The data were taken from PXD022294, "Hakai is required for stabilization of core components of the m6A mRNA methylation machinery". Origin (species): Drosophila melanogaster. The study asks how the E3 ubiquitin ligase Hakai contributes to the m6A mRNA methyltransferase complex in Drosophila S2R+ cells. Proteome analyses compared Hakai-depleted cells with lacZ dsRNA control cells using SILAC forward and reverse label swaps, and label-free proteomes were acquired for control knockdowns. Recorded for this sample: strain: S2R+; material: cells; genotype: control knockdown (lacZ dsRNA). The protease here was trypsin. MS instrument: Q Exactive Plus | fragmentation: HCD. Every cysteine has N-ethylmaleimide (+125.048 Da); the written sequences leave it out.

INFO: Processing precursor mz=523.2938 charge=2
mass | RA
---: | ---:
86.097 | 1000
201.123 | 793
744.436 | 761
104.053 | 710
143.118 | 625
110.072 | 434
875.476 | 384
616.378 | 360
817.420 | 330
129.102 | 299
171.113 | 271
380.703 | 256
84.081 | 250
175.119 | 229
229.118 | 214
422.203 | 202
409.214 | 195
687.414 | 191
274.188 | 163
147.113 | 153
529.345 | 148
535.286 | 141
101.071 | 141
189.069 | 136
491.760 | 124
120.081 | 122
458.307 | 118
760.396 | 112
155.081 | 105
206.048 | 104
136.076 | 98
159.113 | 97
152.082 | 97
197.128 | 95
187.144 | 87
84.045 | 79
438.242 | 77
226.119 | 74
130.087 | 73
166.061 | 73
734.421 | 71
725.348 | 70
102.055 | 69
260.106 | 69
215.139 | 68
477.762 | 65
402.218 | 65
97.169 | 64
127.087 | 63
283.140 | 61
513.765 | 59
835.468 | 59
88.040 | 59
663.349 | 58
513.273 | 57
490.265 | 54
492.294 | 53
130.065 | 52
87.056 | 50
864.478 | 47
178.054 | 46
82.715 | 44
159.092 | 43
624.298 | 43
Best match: GIMGASAALVR
Certainty: 0.99
Could also be: none
Formula: C44H80N14O13S
Calculated mass: 1044.5750 Da
Mass error: -1.9 ppm
From protein: Rhea, isoform B (rhea, Q9VSL8)
Position in protein: 2358-2368
Species: Drosophila melanogaster
Assignments:
86.097 → immonium L/I
744.436 → y8
104.053 → immonium M
143.118 → a2
875.476 → y9
616.378 → y6
171.113 → b2
175.119 → y1
687.414 → y7
274.188 → y2
529.345 → y5
189.069 → MG internal
458.307 → y4
438.242 → y9++
260.106 → MGA internal